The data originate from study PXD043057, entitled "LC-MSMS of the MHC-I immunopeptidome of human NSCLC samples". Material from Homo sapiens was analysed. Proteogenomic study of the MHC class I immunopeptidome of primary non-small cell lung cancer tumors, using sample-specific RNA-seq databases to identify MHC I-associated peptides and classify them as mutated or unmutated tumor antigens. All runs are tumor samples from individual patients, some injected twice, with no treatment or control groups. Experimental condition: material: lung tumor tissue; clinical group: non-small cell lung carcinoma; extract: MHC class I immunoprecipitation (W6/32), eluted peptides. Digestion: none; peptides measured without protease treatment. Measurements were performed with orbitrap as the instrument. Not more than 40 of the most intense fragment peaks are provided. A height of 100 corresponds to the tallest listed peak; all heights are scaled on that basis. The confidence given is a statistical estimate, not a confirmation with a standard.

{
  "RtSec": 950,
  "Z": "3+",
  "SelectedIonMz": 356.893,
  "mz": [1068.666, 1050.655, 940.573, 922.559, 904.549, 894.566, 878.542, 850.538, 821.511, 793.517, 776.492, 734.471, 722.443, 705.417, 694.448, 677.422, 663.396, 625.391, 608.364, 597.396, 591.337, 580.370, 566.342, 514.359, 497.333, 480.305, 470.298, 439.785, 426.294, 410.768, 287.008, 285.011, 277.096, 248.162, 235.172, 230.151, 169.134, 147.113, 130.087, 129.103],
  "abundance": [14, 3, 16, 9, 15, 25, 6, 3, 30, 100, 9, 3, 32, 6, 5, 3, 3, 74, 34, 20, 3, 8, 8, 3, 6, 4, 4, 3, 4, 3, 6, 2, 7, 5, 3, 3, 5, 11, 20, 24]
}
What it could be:
1) RLRAQPVTK | 99%
Molecular formula: C46H85N17O12 | Calculated monoisotopic mass: 1067.6564 Da | Backbone bonds with an ion: 6 of 8 | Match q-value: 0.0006 | Protein match: GTPase IMAP family member 8 (GIMAP8, Q8ND71) | Residues: 467-475 | Order not fixed by the main ion series: R1-R3
Assignments: 129.103 = y1-H2O | 130.087 = y1-NH3 | 147.113 = y1 | 230.151 = y2-H2O | 248.162 = y2 | 426.294 = b3 | 480.305 = b4-NH3 | 497.333 = b4 | 597.396 = a5 | 608.364 = b5-NH3 | 625.391 = b5 | 694.448 = a6 | 705.417 = b6-NH3 | 722.443 = b6 | 793.517 = a7 | 821.511 = b7 | 894.566 = a8 | 904.549 = b8-H2O | 922.559 = b8 | 1068.666 = prec